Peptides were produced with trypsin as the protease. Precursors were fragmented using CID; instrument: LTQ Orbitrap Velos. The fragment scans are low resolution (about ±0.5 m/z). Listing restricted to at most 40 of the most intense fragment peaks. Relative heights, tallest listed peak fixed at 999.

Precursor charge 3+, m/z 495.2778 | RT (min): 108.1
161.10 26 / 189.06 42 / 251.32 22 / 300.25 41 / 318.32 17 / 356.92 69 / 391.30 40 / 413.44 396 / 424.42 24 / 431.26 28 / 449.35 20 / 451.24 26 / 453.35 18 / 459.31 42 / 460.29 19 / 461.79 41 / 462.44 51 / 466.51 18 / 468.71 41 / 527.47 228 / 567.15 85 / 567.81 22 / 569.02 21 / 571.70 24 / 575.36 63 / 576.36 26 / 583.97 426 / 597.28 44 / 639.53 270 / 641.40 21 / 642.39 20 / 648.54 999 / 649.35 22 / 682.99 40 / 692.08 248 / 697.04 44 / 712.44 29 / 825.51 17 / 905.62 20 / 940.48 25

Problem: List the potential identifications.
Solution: {"TSELLDLHLAPFK": "99%"}

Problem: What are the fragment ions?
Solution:
* 648.54 = y11++
* 583.97 = y10++
* 413.44 = y7++
* 639.53 = y11-H2O++
* 692.08 = y12++
* 527.47 = y9++
* 356.92 = y6++
* 575.36 = y5
* 189.06 = b2
* 682.99 = y12-H2O++
* 391.30 = y3
* 712.44 = y6
* 431.26 = b4
* 161.10 = a2
* 576.36 = y5 isotope
* 940.48 = y8
* 641.40 = b6-H2O
* 825.51 = y7

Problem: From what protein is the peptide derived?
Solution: RE62495p (SmydA-9, Q8SYH2), residues 7 to 19.

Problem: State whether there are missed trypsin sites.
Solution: No site was missed.

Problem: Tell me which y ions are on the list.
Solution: y3, y5, y6, y7, y8, y9, y10, y11 and y12.

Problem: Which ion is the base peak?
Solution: What appears at m/z 648.54 is y11++, namely the last 11 residues (ELLDLHLAPFK), charge 2+.